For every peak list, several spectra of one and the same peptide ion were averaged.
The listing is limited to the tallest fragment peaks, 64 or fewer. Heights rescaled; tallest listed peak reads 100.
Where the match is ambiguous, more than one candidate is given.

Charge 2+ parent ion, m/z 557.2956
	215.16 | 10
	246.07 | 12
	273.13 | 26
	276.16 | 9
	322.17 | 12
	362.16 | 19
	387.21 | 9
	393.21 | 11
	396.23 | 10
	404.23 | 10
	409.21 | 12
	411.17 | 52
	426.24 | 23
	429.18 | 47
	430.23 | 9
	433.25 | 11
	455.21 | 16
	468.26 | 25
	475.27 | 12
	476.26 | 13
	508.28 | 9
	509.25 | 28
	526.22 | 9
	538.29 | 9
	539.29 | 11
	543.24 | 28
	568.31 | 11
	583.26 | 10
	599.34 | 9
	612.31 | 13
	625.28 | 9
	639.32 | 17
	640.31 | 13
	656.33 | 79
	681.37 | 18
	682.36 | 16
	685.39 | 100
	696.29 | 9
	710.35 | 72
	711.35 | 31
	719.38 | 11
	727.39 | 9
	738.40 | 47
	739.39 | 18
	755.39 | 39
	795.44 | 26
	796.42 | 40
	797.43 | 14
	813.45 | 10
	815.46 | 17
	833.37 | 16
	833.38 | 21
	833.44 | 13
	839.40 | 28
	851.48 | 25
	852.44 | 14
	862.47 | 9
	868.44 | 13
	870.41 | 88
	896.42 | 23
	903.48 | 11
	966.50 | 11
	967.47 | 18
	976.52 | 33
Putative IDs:
1. HYQPLAWAK (confidence 0.99)
Molecular formula: C54H76N14O12
Calculated mass: 1112.5767 Da
Matched intensity: 42%
Cleavages seen: 7 of 8
Order not shown by the fragments: P4-L5
Annotated peaks: 273.13: a2, 404.23: y3, 411.17: b3-18, 429.18: b3, 468.26: PLAW internal, 475.27: y4, 539.29: PLAWA internal, 639.32: b5, 640.31: b5 iso1, 682.36: a6, 685.39: y6, 710.35: b6, 711.35: b6 iso1, 796.42: y7-17, 797.43: y7-17 iso1, 813.45: y7, 868.44: a7, 896.42: b7, 967.47: b8, 976.52: y8

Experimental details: The biological material was derived from Zea mays. Fragmented by CID.